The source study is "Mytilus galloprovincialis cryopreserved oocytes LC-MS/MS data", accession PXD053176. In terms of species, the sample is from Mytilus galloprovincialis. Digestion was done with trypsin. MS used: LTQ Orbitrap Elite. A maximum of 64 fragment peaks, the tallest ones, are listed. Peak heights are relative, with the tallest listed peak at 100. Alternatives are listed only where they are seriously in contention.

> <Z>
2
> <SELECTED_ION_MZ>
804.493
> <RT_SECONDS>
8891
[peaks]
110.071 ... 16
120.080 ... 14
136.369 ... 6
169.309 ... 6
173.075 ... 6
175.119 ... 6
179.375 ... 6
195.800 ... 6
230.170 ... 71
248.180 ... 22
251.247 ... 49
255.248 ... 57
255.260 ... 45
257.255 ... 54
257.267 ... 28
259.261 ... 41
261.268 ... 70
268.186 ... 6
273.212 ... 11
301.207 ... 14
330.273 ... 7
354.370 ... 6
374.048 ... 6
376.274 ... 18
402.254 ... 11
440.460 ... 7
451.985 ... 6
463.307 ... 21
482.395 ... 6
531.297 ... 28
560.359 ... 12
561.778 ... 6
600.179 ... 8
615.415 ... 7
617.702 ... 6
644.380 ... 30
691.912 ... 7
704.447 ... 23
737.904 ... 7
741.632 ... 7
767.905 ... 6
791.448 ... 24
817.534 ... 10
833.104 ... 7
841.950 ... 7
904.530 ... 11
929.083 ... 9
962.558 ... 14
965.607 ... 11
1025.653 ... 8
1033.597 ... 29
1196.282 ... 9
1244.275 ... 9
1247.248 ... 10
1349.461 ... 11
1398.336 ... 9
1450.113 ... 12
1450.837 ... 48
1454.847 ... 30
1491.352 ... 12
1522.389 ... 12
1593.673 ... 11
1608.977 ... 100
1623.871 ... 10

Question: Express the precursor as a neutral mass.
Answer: 1606.971 Da, where the mass equals 2 times (m/z − 1.00728).

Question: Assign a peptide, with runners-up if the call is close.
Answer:
1) (tmt)-ATELFIGAISK(tmt) (confidence 99%)

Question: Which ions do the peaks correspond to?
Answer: 120.080 imm. F | 230.170 intact tag | 273.212 a_1 | 301.207 b_1 | 376.274 y_1 | 402.254 b_2 | 463.307 y_2 | 531.297 b_3 | 644.380 b_4 | 704.447 y_5 | 791.448 b_5 | 817.534 y_6 | 904.530 b_6

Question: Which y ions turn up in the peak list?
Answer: y1, y2, y5 and y6.

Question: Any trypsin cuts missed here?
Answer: It has none.

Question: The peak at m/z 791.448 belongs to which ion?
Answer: The signal at m/z 791.448 corresponds to b_5, namely the first 5 residues (ATELF), charge 1+.

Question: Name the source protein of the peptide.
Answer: DNA polymerase epsilon subunit 4 (MGAL_10B018163, A0A8B6H462), residues 130 to 140.